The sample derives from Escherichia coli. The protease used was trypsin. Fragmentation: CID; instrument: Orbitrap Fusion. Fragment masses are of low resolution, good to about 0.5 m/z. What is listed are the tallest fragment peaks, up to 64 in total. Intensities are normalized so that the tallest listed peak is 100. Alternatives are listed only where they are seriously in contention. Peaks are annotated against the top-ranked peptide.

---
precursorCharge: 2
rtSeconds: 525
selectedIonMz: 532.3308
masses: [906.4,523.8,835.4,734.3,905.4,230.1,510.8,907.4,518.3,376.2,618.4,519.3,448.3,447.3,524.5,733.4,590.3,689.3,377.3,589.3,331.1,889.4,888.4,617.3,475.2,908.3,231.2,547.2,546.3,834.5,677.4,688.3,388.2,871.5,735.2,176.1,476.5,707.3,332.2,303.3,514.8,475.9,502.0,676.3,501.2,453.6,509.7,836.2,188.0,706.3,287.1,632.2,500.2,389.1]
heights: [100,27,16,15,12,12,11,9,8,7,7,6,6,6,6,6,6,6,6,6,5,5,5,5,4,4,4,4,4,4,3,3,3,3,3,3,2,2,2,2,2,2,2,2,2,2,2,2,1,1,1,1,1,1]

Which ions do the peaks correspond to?
a1+ at 303.3; b1+ at 331.1; y1+ at 376.2; b2+ at 388.2; b2+ M+1 at 389.1; b3+ at 475.2; y3+ at 518.3; b4+ at 546.3; b5+ at 617.3; b6+ at 688.3; y6+ at 733.4

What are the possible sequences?
[TMT6plex]-TGSAAAK[TMT6plex]
Probability: 99%

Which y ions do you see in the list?
y1, y3 and y6.

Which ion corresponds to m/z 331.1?
At m/z 331.1 the ion is b1+, which denotes the first residue (T), charge 1+.

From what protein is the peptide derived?
Co-chaperonin GroES (groES, P0A6G1), residues 28 to 34.